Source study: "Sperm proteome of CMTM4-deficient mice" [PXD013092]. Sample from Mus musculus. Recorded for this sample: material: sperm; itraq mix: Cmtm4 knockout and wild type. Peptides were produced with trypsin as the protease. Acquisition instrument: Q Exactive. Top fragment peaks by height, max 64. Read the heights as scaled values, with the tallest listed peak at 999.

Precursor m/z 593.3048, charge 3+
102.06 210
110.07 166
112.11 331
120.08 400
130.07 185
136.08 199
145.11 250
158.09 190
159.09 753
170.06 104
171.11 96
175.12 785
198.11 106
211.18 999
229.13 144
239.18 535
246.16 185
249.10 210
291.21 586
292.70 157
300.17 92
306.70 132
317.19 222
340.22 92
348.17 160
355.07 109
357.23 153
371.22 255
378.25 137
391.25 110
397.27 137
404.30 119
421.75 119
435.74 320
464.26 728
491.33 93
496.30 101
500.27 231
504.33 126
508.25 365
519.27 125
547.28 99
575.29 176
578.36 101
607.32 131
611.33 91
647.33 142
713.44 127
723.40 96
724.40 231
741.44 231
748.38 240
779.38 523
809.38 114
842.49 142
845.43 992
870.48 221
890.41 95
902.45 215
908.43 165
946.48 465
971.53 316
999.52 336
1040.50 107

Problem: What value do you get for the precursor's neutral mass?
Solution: That works out to 1776.893 Da: (m/z − 1.00728) × 3.

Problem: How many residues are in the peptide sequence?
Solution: Number of residues: 13.

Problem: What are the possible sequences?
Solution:
1. (+144.10)-RLPTEEEWEFAAR | 99%

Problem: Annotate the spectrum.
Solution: 102.06 immonium E, 120.08 immonium F, 145.11 whole tag, 158.09 y1-NH3, 159.09 immonium W, 175.12 y1, 229.13 y2-NH3, 246.16 y2, 300.17 y3-NH3, 306.70 b4++, 317.19 y3, 371.22 b5++, 397.27 b2-NH3, 435.74 b6++, 464.26 y4, 500.27 b7++, 575.29 y5-H2O, 713.44 a5, 741.44 b5, 779.38 y6, 842.49 a6, 870.48 b6, 890.41 y7-H2O, 908.43 y7, 971.53 a7, 999.52 b7

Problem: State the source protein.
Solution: Inactive C-alpha-formylglycine-generating enzyme 2 (Sumf2, Q8BPG6), residues 169 to 181.

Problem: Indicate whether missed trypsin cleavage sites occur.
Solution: missed=1; after R1.

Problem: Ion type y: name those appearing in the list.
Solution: y1, y2, y3, y4, y6 and y7.

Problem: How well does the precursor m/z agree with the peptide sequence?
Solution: A theoretical m/z of 593.3045 puts the error at +0.5 ppm.